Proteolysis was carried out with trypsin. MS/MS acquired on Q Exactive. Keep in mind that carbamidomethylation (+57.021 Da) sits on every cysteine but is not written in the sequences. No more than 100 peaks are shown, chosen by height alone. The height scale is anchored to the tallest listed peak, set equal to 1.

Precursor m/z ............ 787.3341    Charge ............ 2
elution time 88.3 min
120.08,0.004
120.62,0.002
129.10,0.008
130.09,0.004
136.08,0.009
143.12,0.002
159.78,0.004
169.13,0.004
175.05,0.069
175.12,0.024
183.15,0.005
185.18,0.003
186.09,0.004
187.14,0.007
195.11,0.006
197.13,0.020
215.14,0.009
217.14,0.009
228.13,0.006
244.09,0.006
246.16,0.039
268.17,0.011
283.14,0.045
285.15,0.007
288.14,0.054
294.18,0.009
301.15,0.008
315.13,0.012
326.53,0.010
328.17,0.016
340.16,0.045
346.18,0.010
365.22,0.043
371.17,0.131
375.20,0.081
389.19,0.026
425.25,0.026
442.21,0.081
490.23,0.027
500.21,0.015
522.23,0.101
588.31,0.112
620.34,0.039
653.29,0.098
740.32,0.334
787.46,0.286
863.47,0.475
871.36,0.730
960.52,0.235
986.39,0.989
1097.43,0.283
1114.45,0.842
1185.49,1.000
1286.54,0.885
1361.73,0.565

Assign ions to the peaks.
136.08 (Y immonium) | 175.05 (b1) | 175.12 (y1) | 187.14 (internal-LT-CO) | 197.13 (internal-LT-H2O) | 215.14 (internal-LT) | 244.09 (internal-QD) | 246.16 (y2) | 283.14 (internal-TAQ-H2O) | 288.14 (b2) | 301.15 (internal-TAQ) | 315.13 (internal-AQD) | 371.17 (b3-H2O) | 375.20 (y3) | 389.19 (b3) | 442.21 (b4-H2O) | 490.23 (y4) | 653.29 (y5) | 740.32 (y6) | 871.36 (y7) | 986.39 (y8) | 1097.43 (y9-NH3) | 1114.45 (y9) | 1185.49 (y10) | 1286.54 (y11)

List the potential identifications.
(carb)-MLTAQDMSYDEAR - very likely

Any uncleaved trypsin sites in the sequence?
The peptide contains none.

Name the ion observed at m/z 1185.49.
The identity of the m/z 1185.49 peak is y10: the last 10 residues (AQDMSYDEAR), charge 1+.

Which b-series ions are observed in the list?
b1, b2 and b3.

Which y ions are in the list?
y1, y2, y3, y4, y5, y6, y7, y8, y9, y10 and y11.